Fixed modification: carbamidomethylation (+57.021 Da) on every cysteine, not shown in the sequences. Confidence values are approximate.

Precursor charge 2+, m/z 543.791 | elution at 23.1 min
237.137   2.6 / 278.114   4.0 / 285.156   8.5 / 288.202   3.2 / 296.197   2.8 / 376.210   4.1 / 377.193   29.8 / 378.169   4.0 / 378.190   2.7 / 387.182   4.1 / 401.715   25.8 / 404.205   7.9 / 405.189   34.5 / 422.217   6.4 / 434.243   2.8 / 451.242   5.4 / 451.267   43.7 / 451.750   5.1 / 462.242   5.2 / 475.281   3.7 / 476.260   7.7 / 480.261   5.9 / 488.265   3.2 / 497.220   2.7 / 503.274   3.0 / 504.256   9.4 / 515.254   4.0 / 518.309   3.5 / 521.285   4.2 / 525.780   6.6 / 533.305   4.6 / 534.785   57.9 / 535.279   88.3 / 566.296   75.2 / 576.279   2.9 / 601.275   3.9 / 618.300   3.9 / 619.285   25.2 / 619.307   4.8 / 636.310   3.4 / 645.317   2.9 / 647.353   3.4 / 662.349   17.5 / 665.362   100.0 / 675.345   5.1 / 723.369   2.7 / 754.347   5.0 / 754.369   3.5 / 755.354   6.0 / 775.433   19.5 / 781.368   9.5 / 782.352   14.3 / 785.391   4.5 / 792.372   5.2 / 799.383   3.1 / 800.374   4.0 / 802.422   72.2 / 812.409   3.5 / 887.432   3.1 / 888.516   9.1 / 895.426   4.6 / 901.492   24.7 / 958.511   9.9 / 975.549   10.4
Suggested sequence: QGVHVDYIR, confident, 99%
Formula: C48H75N15O14
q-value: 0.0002
Precursor neutral mass: 1085.567 Da
Order taken from the database: I8-R9
Assigned peaks:
237.137   2.6 "internal-VH" / 278.114   4.0 "none" / 285.156   8.5 "b3" / 288.202   3.2 "y2" / 296.197   2.8 "none" / 376.210   4.1 "none" / 377.193   29.8 "none" / 378.169   4.0 "internal-VDY" / 378.190   2.7 "none" / 387.182   4.1 "none" / 401.715   25.8 "y6++" / 404.205   7.9 "b4-H2O" / 405.189   34.5 "b4-NH3" / 422.217   6.4 "b4" / 434.243   2.8 "y3-NH3" / 451.242   5.4 "none" / 451.267   43.7 "y3" / 451.750   5.1 "none" / 462.242   5.2 "none" / 475.281   3.7 "none" / 476.260   7.7 "none" / 480.261   5.9 "none" / 488.265   3.2 "none" / 497.220   2.7 "none" / 503.274   3.0 "b5-H2O" / 504.256   9.4 "b5-NH3" / 515.254   4.0 "none" / 518.309   3.5 "none" / 521.285   4.2 "b5" / 525.780   6.6 "none" / 533.305   4.6 "none" / 534.785   57.9 "precursor-H2O++" / 535.279   88.3 "precursor-NH3++" / 566.296   75.2 "y4" / 576.279   2.9 "none" / 601.275   3.9 "none" / 618.300   3.9 "b6-H2O" / 619.285   25.2 "b6-NH3" / 619.307   4.8 "none" / 636.310   3.4 "b6" / 645.317   2.9 "none" / 647.353   3.4 "y5-H2O" / 662.349   17.5 "none" / 665.362   100.0 "y5" / 675.345   5.1 "none" / 723.369   2.7 "none" / 754.347   5.0 "none" / 754.369   3.5 "none" / 755.354   6.0 "none" / 775.433   19.5 "none" / 781.368   9.5 "b7-H2O" / 782.352   14.3 "b7-NH3" / 785.391   4.5 "y6-NH3" / 792.372   5.2 "none" / 799.383   3.1 "b7" / 800.374   4.0 "none" / 802.422   72.2 "y6" / 812.409   3.5 "none" / 887.432   3.1 "none" / 888.516   9.1 "none" / 895.426   4.6 "b8-NH3" / 901.492   24.7 "y7" / 958.511   9.9 "y8" / 975.549   10.4 "none"

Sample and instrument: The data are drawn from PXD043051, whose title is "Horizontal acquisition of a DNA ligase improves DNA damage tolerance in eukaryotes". organism=Adineta vaga. Recorded for this sample: material: whole animal soluble protein extract. Protein digestion was performed with trypsin. The instrument in this experiment was timsTOF Pro.